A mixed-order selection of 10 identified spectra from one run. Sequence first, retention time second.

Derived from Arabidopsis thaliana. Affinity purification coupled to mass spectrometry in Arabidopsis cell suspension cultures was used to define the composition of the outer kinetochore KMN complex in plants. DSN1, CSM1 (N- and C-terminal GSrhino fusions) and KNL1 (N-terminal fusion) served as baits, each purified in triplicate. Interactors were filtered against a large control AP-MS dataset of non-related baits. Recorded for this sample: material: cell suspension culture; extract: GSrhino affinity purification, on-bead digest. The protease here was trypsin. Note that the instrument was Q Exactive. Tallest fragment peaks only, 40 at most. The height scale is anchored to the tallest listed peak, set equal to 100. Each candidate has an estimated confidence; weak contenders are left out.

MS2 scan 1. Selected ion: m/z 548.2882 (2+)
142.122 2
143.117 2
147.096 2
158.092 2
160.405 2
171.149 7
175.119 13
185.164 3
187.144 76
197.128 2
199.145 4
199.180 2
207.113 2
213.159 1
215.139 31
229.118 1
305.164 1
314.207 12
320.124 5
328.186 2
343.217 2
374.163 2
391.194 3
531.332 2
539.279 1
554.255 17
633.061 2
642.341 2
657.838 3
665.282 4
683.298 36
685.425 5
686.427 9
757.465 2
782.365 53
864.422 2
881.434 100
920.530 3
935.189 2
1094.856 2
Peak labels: 158.092 [y1-NH3] | 171.149 [VV-CO internal] | 175.119 [y1] | 185.164 [IV-CO internal] | 187.144 [a2] | 197.128 [b2-H2O] | 199.145 [VV internal] | 213.159 [IV internal] | 215.139 [b2] | 229.118 [VE internal] | 314.207 [b3] | 328.186 [VVE internal] | 374.163 [y3-NH3] | 391.194 [y3] | 539.279 [prec-H2O 2+] | 554.255 [y4] | 665.282 [y5-H2O] | 683.298 [y5] | 782.365 [y6] | 881.434 [y7]
Best candidate: TIVVEYTDR 0.99
RT: 27.5 min

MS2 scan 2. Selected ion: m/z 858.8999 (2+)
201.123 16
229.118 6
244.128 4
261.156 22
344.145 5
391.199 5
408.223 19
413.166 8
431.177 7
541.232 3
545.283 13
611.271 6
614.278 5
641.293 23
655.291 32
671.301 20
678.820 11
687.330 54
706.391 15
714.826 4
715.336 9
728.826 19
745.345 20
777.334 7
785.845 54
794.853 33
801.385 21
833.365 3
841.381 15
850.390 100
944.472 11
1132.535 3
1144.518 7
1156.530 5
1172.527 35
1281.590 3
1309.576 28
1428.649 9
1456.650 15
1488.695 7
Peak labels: 201.123 [a2] | 229.118 [b2] | 244.128 [y2-NH3] | 261.156 [y2] | 344.145 [b3] | 391.199 [y3-NH3] | 408.223 [y3] | 413.166 [b4-H2O] | 431.177 [b4] | 545.283 [y4] | 655.291 [b11 2+] | 678.820 [y11-NH3 2+] | 687.330 [y11 2+] | 728.826 [b12 2+] | 777.334 [b13-NH3 2+] | 785.845 [b13 2+] | 801.385 [y13 2+] | 850.390 [prec-NH3 2+] | 944.472 [y7] | 1144.518 [a10] | 1172.527 [b10] | 1281.590 [a11] | 1309.576 [b11] | 1428.649 [a12] | 1456.650 [b12] | 1488.695 [y12]
Best candidate: DIDSINDRNEHFNK 0.99
RT: 21.2 min

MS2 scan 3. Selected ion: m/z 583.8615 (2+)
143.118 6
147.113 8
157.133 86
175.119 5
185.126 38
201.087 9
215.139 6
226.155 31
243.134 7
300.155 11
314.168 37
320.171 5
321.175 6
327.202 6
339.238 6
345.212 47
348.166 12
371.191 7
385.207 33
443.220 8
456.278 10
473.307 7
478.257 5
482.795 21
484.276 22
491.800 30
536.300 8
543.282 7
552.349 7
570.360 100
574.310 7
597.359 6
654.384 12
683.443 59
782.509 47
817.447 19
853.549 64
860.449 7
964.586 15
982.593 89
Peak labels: 147.113 [y1] | 157.133 [a2] | 185.126 [b2] | 201.087 [EA internal] | 215.139 [IE-CO internal] | 226.155 [PK internal] | 243.134 [IE internal] | 300.155 [EAV internal] | 314.168 [b3] | 327.202 [y3-H2O] | 339.238 [LPK internal] | 345.212 [y3] | 385.207 [b4] | 456.278 [y4-NH3] | 473.307 [y4] | 482.795 [y9-H2O 2+] | 484.276 [b5] | 491.800 [y9 2+] | 552.349 [y5-H2O] | 570.360 [y5] | 597.359 [b6] | 683.443 [y6] | 782.509 [y7] | 853.549 [y8] | 964.586 [y9-H2O] | 982.593 [y9]
Best candidate: AIEAVLPKPTK 0.99
RT: 30.2 min

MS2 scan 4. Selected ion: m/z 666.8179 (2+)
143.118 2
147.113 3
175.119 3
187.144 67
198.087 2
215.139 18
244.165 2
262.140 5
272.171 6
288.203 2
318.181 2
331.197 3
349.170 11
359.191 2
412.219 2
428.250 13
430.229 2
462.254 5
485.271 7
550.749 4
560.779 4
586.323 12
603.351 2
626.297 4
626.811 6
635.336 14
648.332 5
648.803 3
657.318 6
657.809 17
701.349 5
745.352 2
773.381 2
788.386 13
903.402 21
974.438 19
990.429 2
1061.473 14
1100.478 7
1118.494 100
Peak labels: 147.113 [y1] | 187.144 [a2] | 215.139 [b2] | 244.165 [a3] | 331.197 [y3] | 359.191 [b4] | 412.219 [b5-H2O] | 428.250 [y4] | 430.229 [b5] | 485.271 [y5] | 550.749 [y12-H2O 2+] | 586.323 [y6] | 657.809 [prec-H2O 2+] | 701.349 [y7] | 903.402 [y9] | 974.438 [y10] | 1061.473 [y11] | 1100.478 [y12-H2O] | 1118.494 [y12]
Best candidate: TLGSADSDTGPPSK 0.99
RT: 15.2 min

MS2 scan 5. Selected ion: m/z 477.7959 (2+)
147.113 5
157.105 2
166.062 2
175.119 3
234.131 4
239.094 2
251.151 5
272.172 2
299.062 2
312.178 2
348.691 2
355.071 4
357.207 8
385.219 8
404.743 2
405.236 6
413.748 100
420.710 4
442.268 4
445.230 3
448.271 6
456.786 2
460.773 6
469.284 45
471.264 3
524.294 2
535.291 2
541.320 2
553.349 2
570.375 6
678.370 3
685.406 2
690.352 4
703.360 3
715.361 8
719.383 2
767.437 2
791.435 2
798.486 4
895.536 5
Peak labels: 147.113 [y1] | 385.219 [b3] | 404.743 [b7 2+] | 469.284 [prec-NH3 2+] | 524.294 [b4-NH3] | 541.320 [b4] | 553.349 [y5-NH3] | 570.375 [y5] | 678.370 [b6-NH3] | 685.406 [y6] | 798.486 [y7]
Best candidate: RLDRPGLK 0.99
RT: 14.2 min

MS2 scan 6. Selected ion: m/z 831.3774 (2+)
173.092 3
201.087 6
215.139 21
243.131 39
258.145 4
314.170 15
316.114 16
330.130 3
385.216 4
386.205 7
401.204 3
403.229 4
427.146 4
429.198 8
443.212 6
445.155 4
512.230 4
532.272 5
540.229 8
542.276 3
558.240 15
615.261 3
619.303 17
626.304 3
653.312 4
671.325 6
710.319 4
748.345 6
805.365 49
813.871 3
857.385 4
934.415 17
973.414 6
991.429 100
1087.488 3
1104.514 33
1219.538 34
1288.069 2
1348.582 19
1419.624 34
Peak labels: 173.092 [EA-CO internal] | 201.087 [EA internal] | 215.139 [a2] | 243.131 [b2] | 258.145 [y2-NH3] | 314.170 [b3] | 316.114 [AED internal] | 330.130 [EAE internal] | 385.216 [y3-H2O] | 386.205 [y3-NH3] | 403.229 [y3] | 429.198 [AEDL internal] | 443.212 [b4] | 445.155 [EAED internal] | 532.272 [y4] | 540.229 [b5-H2O] | 558.240 [b5] | 619.303 [y5] | 653.312 [b6-H2O] | 671.325 [b6] | 710.319 [y13 2+] | 748.345 [y6] | 805.365 [y7] | 857.385 [b8] | 934.415 [y8] | 973.414 [y9-H2O] | 991.429 [y9] | 1087.488 [y10-NH3] | 1104.514 [y10] | 1219.538 [y11] | 1348.582 [y12] | 1419.624 [y13]
Best candidate: LEAEDLGEGESEQQK 0.99
RT: 21.8 min

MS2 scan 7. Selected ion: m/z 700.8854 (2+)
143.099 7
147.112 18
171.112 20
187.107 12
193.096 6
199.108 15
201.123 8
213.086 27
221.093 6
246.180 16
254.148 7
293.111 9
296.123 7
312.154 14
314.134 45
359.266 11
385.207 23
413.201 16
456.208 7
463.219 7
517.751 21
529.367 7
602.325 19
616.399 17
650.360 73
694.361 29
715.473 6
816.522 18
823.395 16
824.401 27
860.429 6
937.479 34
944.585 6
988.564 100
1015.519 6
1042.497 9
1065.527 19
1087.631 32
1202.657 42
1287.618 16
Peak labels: 147.112 [y1] | 171.112 [a2] | 187.107 [VS internal] | 199.108 [b2] | 201.123 [TV internal] | 213.086 [PD internal] | 246.180 [y2] | 296.123 [b3-H2O] | 312.154 [PDV internal] | 314.134 [b3] | 359.266 [y3] | 385.207 [a4] | 413.201 [b4] | 529.367 [y5] | 616.399 [y6] | 650.360 [y13 2+] | 715.473 [y7] | 816.522 [y8] | 988.564 [y10] | 1042.497 [b11] | 1087.631 [y11] | 1202.657 [y12]
Best candidate: TPDVGDTVSGILVK 0.99
RT: 38.7 min

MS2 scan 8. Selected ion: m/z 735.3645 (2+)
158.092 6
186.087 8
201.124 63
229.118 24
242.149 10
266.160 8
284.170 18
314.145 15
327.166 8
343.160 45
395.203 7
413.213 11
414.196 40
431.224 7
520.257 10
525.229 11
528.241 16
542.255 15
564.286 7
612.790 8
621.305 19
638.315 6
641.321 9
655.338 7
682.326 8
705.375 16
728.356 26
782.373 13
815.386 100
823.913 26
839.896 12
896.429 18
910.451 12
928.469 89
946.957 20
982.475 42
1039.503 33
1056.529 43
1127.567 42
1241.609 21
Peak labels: 158.092 [NA-CO internal] | 186.087 [NA internal] | 201.124 [a2] | 229.118 [b2] | 242.149 [QL internal] | 266.160 [y2-H2O] | 284.170 [y2] | 314.145 [NAQ internal] | 343.160 [b3] | 395.203 [y3-H2O] | 413.213 [y3] | 414.196 [b4] | 520.257 [y9-NH3 2+] | 525.229 [b5-NH3] | 528.241 [y4] | 542.255 [b5] | 564.286 [y10 2+] | 612.790 [y11-NH3 2+] | 621.305 [y11 2+] | 638.315 [b6-NH3] | 641.321 [y5] | 655.338 [b6] | 728.356 [y6] | 815.386 [y7] | 910.451 [y8-H2O] | 928.469 [y8] | 1039.503 [b10-H2O] | 1056.529 [y9] | 1127.567 [y10] | 1241.609 [y11]
Best candidate: DLNAQLSSIDEHK 0.99
RT: 32.0 min

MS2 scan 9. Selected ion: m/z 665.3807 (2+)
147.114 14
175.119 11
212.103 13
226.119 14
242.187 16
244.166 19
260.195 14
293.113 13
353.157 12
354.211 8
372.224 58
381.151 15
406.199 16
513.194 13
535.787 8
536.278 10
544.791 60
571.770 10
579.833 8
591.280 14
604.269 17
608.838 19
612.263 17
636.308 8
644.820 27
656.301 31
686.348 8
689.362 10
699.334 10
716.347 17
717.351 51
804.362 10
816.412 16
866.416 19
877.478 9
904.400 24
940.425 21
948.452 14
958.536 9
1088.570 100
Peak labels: 147.114 [y1] | 242.187 [b2] | 354.211 [y3-H2O] | 372.224 [y3] | 535.787 [y9-H2O 2+] | 536.278 [y9-NH3 2+] | 544.791 [y9 2+] | 604.269 [PNTQY internal] | 608.838 [y10 2+] | 877.478 [y7] | 958.536 [b8] | 1088.570 [y9]
Best candidate: LKPNTQYIPQK 0.99
RT: 22.2 min

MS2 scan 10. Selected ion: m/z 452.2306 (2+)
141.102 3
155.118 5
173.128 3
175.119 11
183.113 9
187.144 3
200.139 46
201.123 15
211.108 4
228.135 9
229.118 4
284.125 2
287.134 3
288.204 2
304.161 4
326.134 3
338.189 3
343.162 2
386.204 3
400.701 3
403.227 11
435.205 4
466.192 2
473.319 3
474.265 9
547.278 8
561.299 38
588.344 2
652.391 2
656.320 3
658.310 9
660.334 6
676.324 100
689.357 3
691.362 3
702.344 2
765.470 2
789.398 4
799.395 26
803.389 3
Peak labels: 175.119 [y1] | 200.139 [a2] | 201.123 [LD-CO internal] | 211.108 [b2-NH3] | 228.135 [b2] | 229.118 [LD internal] | 287.134 [y2-NH3] | 304.161 [y2] | 326.134 [b3-NH3] | 343.162 [b3] | 386.204 [y3-NH3] | 403.227 [y3] | 474.265 [y4] | 561.299 [y5] | 658.310 [y6-H2O] | 676.324 [y6] | 789.398 [y7]
Best candidate: NLDSAVER 0.99
RT: 15.9 min